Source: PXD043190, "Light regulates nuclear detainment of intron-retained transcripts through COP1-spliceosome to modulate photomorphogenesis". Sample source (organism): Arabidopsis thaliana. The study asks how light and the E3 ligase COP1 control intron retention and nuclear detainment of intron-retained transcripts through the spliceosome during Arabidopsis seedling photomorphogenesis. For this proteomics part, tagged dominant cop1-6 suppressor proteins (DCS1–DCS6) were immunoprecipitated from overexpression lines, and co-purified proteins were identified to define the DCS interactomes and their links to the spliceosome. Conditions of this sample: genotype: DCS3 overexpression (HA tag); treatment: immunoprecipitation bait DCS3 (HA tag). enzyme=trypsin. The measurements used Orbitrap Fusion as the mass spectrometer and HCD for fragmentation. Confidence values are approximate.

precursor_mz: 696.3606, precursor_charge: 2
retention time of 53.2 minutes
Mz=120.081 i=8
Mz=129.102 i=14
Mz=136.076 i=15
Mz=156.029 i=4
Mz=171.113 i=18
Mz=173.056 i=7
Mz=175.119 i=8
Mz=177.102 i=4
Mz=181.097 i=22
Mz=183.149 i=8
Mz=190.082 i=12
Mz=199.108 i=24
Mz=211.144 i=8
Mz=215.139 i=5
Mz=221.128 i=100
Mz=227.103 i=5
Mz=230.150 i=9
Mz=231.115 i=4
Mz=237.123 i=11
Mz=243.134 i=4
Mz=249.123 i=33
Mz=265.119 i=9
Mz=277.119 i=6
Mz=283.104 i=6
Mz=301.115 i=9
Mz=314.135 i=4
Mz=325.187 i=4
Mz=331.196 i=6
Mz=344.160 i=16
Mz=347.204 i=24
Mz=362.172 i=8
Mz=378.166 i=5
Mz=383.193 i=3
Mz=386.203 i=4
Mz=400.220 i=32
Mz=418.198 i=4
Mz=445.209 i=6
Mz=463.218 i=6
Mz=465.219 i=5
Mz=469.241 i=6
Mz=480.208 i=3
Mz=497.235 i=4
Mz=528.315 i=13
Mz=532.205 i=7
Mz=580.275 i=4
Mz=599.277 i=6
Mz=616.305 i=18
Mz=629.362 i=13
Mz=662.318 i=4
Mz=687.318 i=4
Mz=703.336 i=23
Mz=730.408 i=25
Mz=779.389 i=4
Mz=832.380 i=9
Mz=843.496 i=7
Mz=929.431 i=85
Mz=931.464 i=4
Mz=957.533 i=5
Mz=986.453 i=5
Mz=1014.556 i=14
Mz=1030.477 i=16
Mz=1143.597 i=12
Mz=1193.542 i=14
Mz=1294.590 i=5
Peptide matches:
* TFEGNLTTKPING, firm
Calculated monoisotopic mass: 1390.7092 Da; Error: -1.9 ppm; Intensity explained: 43%; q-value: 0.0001; Neutral mass: 1390.707 Da; Order taken from the database: T1-F2, P10-I11, N12-G13
Peak annotations:
120.081 immonium F
173.056 y2-NH3
190.082 y2
221.128 a2
231.115 b2-H2O
249.123 b2
283.104 internal-EGN-H2O
301.115 internal-EGN
325.187 internal-PIN
331.196 internal-TTK
378.166 b3
383.193 y4-NH3
386.203 internal-GNLT
400.220 y4
528.315 y5
532.205 b5-NH3
629.362 y6
662.318 b6
730.408 y7
843.496 y8
957.533 y9
1014.556 y10
1143.597 y11